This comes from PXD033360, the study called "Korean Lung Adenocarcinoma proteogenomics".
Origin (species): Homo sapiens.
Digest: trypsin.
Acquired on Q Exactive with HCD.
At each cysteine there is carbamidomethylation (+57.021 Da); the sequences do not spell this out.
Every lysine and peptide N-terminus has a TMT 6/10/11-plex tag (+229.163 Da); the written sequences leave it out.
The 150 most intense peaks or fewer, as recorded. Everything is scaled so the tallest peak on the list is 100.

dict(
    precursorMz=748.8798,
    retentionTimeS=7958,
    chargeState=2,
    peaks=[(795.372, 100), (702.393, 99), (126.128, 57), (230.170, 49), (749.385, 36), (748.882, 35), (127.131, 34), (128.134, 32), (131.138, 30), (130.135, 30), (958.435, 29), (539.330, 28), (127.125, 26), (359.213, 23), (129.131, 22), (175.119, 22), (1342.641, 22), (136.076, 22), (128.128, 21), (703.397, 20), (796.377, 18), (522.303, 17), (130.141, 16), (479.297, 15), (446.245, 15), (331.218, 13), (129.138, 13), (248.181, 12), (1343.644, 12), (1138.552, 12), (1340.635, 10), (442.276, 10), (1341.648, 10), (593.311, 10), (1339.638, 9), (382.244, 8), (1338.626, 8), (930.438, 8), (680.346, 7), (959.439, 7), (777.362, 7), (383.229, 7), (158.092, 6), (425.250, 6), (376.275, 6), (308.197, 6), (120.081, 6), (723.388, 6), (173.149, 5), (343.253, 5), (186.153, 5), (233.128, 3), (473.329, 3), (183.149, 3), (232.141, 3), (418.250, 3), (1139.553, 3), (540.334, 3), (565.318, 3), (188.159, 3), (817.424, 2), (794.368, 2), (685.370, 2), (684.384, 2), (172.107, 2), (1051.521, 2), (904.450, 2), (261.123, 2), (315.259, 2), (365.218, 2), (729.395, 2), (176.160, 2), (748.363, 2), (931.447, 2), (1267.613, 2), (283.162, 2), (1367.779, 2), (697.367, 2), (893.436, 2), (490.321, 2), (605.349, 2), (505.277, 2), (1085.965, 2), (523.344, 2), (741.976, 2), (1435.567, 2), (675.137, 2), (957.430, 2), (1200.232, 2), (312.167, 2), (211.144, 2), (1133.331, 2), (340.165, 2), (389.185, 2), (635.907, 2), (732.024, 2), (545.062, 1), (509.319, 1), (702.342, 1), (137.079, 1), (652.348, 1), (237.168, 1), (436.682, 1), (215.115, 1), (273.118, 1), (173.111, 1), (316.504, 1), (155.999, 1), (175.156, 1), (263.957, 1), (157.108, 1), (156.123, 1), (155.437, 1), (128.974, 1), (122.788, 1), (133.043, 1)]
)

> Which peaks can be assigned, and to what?
795.37 is b(5); 702.39 is y(6); 126.13 is tag reporter; 230.17 is tag ion; 749.39 is precursor++ isotope; 748.88 is precursor++; 127.13 is tag reporter; 128.13 is tag reporter; 131.14 is tag reporter; 130.14 is tag reporter; 958.44 is b(6); 539.33 is y(5); 127.13 is tag reporter; 359.21 is b(1); 129.13 is tag reporter; 175.12 is y(1); 136.08 is imm. Y; 128.13 is tag reporter; 703.40 is y(6) isotope; 796.38 is b(5) isotope; 522.30 is y(5)-NH3; 130.14 is tag reporter; 446.25 is b(2); 331.22 is a(1); 129.14 is tag reporter; 1138.55 is y(10); 442.28 is y(4); 593.31 is b(3); 930.44 is a(6); 680.35 is b(4); 959.44 is b(6) isotope; 777.36 is b(5)-H2O; 158.09 is y(1)-NH3; 425.25 is y(4)-NH3; 308.20 is internal PPL; 120.08 is imm. F; 233.13 is internal YP-CO; 183.15 is internal PL-CO; 232.14 is y(2); 418.25 is a(2); 1139.55 is y(10) isotope; 540.33 is y(5) isotope; 565.32 is a(3); 817.42 is y(7); 685.37 is y(6)-NH3; 1051.52 is y(9); 904.45 is y(8); 261.12 is internal YP; 365.22 is internal PPLG; 931.45 is a(6) isotope; 211.14 is internal PL; 137.08 is imm. Y isotope; 652.35 is a(4); 215.12 is y(2)-NH3; 157.11 is y(1)-H2O

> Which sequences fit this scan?
ESFSDYPPLGR
Match confidence: high, 99%

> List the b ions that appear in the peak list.
b1, b2, b3, b4, b5 and b6.